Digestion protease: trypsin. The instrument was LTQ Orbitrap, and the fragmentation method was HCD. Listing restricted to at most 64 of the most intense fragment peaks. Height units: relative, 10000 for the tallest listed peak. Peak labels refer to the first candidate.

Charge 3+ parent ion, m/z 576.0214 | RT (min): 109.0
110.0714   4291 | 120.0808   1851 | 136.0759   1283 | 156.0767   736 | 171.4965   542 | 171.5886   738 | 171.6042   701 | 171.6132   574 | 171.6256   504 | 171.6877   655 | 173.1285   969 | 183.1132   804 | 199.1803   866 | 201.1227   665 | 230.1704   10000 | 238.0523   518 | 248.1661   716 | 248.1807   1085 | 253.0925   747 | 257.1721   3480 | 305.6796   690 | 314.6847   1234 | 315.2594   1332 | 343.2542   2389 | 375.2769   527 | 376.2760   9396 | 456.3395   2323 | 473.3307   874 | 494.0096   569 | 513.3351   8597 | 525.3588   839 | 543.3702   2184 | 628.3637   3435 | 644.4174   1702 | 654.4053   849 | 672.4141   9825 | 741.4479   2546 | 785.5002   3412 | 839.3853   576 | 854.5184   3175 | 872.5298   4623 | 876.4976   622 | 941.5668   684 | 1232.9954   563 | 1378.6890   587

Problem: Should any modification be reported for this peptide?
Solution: Yes, this peptide has a TMT 6/10/11-plex tag on the N-terminus, deamidation on N9 and a TMT 6/10/11-plex tag on K11.

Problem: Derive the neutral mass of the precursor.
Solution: Neutral mass: 1725.042 Da; formula: (m/z − 1.00728) × 3.

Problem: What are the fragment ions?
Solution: 376.28 [y1+ +K(+229.16)], 513.34 [y2+ +H], 257.17 [y2++], 628.36 [y3+ +N(+0.98)], 314.68 [y3++], 741.45 [y4+ +L], 941.57 [y6+ +SL], 343.25 [b1+ +(+229.16)-L], 456.34 [b2+ +I], 543.37 [b3+ +S], 672.41 [b4+ +E], 785.50 [b5+ +L], 872.53 [b6+ +S], 525.36 [b3-H2O+], 654.41 [b4-H2O+], 315.26 [a1+], 644.42 [a4+], 173.13 [int. IS-CO], 183.11 [int. IS-H2O], 201.12 [int. IS], 253.09 [int. N(+0.98)H], 110.07 [immonium H], 230.17 [intact tag]

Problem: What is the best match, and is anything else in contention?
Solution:
* (+229.16)-LISELSLLN(+0.98)HK(+229.16): very high, 99%

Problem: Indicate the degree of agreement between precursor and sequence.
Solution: Error -1.1 ppm vs. calculated m/z 576.0220.

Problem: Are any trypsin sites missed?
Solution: Missed cleavages: none.